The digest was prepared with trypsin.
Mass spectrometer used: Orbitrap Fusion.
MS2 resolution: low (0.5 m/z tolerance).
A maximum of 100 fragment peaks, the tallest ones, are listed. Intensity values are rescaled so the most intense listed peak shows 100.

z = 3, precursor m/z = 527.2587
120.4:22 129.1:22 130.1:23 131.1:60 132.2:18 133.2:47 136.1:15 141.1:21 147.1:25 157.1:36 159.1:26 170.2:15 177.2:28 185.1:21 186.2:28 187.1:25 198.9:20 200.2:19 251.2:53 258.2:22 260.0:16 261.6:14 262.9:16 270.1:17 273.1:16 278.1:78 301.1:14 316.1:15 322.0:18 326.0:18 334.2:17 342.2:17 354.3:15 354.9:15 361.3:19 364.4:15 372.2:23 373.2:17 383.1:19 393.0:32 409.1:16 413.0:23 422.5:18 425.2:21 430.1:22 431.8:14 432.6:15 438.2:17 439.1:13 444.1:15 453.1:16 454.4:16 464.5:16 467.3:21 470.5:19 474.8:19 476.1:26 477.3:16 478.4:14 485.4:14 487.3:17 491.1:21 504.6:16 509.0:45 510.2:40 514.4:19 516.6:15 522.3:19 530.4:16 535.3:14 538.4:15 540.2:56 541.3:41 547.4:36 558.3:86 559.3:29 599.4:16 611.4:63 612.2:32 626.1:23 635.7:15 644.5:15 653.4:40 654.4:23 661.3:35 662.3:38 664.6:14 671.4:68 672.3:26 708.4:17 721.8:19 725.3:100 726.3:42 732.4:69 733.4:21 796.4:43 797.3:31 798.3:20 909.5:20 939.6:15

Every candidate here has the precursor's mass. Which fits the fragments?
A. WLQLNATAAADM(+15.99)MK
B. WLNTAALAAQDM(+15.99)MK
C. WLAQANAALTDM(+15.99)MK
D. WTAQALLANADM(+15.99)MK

The peptide is WTAQALLANADM(+15.99)MK (D).

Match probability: 95%
Peak labels: 129.1 -> y1-H2O, 130.1 -> y1-NH3, 147.1 -> y1, 159.1 -> immonium W, 270.1 -> b2-H2O, 278.1 -> y2, 393.0 -> b7++, 425.2 -> y3, 485.4 -> b9++, 487.3 -> b4, 540.2 -> y4, 547.4 -> y10++, 558.3 -> b5, 559.3 -> b5 M+1, 611.4 -> y11++ or y5, 653.4 -> b6-H2O, 671.4 -> b6, 672.3 -> b6 M+1, 725.3 -> y6, 726.3 -> y6 M+1, 796.4 -> y7, 909.5 -> y8